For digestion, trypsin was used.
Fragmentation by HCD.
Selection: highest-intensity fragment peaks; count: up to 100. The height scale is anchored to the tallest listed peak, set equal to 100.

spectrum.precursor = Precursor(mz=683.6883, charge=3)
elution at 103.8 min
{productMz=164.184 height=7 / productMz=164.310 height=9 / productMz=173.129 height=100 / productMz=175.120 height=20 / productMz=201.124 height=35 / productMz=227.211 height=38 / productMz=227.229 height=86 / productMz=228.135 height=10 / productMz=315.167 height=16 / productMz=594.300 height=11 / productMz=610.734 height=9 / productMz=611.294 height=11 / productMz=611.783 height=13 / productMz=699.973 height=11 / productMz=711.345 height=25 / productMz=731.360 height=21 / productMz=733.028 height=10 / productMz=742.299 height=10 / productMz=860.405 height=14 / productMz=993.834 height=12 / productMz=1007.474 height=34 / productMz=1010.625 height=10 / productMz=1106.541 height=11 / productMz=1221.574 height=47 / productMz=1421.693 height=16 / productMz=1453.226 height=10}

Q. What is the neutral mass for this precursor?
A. 2048.043 Da, calculated as (m/z − 1.00728) × 3.

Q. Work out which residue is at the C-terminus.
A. Arginine [R].

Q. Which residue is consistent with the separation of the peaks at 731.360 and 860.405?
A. Here the gap is 129.045, a match for glutamate (E) with its residue mass of 129.043.

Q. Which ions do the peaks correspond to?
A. 175.120 is y1, 594.300 is y5, 731.360 is y6, 860.405 is y7, 1007.474 is y8, 1106.541 is y9, 1221.574 is y10, 611.294 is y10++, 1421.693 is y12, 711.345 is y12++, 201.124 is b2, 173.129 is a2, 228.135 is internal LN, 315.167 is internal LNS

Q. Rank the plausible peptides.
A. SILNSITVDVFEHQGSFR (confidence 99%)

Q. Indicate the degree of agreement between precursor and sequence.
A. Taking 683.6848 as the calculated m/z, the error equals +5.1 ppm.

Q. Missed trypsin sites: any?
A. Zero missed sites.

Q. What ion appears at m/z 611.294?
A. The peak at m/z 611.294 is assigned to y10++, which represents the last 10 residues (DVFEHQGSFR), charge 2+.